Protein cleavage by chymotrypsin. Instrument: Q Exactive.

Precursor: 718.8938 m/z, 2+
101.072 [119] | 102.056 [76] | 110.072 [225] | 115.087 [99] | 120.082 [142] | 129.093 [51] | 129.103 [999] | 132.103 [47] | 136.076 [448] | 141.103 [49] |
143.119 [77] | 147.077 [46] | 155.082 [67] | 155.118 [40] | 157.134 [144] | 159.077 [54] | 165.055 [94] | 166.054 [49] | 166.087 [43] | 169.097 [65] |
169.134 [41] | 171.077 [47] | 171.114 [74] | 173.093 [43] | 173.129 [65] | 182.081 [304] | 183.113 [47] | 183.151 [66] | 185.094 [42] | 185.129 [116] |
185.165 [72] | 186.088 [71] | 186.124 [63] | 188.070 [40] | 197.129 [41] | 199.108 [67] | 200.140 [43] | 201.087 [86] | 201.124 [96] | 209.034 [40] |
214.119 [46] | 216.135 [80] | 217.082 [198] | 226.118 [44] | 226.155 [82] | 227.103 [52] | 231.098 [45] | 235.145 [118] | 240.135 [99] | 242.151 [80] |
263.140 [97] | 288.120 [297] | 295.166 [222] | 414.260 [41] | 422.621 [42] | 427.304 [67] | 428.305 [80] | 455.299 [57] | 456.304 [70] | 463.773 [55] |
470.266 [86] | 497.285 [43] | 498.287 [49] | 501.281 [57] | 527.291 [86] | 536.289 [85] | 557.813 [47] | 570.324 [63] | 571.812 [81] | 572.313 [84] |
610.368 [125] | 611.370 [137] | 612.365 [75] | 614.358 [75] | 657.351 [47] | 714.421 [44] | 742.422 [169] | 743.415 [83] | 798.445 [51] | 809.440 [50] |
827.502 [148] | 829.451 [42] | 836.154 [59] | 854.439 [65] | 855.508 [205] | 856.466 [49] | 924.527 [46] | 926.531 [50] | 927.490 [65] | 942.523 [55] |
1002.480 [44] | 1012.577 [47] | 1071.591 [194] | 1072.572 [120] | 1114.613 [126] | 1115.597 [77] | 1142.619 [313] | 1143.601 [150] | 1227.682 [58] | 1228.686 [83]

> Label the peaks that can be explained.
182.08  y1 +Y
295.17  y2 +L
216.14  b2 +SK
501.28  b4 +ER
614.36  b5 +I
742.42  b6 +Q
855.51  b7 +I
1071.59  b9 +SE
536.29  b9++
1142.62  b10 +A
571.81  b10++
199.11  b2-NH3
924.53  b8-H2O
527.29  b9-H2O++
288.12  internal SEA
101.07  Q immonium
102.06  E immonium
136.08  Y immonium
572.31  b10++ isotope

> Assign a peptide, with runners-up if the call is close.
SKERIQISEALY (99%)

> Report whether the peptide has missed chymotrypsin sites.
Yes: after L11 (1 in all).

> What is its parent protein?
Pyruvate:ferredoxin oxidoreductase, beta subunit (porB, A0A0K2G8G1), residues 2 to 13.